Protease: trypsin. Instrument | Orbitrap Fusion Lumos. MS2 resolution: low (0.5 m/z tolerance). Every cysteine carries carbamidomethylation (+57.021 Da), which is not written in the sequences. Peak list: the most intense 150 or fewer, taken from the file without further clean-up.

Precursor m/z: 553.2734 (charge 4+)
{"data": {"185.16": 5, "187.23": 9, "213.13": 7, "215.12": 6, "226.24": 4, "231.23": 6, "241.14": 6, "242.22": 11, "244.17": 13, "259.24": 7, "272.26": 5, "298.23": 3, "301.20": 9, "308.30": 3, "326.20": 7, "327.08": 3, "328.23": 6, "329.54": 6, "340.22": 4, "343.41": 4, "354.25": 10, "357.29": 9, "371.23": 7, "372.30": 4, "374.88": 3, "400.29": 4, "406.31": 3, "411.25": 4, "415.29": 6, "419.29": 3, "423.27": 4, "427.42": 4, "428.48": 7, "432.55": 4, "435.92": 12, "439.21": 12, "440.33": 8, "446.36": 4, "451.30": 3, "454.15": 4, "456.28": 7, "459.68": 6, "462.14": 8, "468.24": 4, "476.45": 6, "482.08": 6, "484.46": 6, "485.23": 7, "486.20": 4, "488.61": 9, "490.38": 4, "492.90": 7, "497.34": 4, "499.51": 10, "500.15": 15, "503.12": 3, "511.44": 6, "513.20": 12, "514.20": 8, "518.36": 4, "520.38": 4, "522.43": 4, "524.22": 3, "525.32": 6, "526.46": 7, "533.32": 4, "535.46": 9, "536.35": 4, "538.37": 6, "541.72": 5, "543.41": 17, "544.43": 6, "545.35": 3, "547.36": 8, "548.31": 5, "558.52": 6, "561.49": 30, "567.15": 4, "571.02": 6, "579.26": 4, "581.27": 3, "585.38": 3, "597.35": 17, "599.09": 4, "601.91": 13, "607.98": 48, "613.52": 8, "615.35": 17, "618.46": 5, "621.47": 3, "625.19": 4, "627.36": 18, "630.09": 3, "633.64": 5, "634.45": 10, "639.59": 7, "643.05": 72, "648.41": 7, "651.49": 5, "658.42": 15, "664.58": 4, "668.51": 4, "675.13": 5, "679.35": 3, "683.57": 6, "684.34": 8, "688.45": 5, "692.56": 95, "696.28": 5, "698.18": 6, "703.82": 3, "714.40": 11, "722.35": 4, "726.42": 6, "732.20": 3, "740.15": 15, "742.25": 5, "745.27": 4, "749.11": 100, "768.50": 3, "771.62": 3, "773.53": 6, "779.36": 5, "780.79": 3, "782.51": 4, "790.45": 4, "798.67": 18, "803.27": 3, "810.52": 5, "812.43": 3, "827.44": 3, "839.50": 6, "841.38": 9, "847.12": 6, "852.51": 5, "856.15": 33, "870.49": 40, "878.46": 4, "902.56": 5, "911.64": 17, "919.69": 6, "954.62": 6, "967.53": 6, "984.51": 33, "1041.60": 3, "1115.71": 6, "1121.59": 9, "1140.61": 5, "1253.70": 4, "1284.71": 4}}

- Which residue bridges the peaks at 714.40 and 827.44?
  With a residue mass of 113.08, leucine or isoleucine (L/I) matches the gap of 113.04.

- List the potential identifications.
  EELQDVLVYHNPDDGNKPK 0.99

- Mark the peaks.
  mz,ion
241.14,b2-H2O
244.17,y2
259.24,b2
354.25,b3-H2O or y3-H2O
435.92,y8^2
462.14,y12^3
543.41,y5
544.43,y5+i
561.49,y10^2
597.35,b5-H2O
615.35,b5
643.05,y11^2
658.42,y6
692.56,y12^2
714.40,b6
740.15,y13-H2O^2
749.11,y13^2
773.53,y7
798.67,y14^2
827.44,b7
852.51,y8-H2O
856.15,y15^2
870.49,y8
984.51,y9
1121.59,y10
1284.71,y11

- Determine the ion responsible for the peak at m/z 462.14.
  m/z 462.14 represents y12^3, namely the last 12 residues (VYHNPDDGNKPK), charge 3+.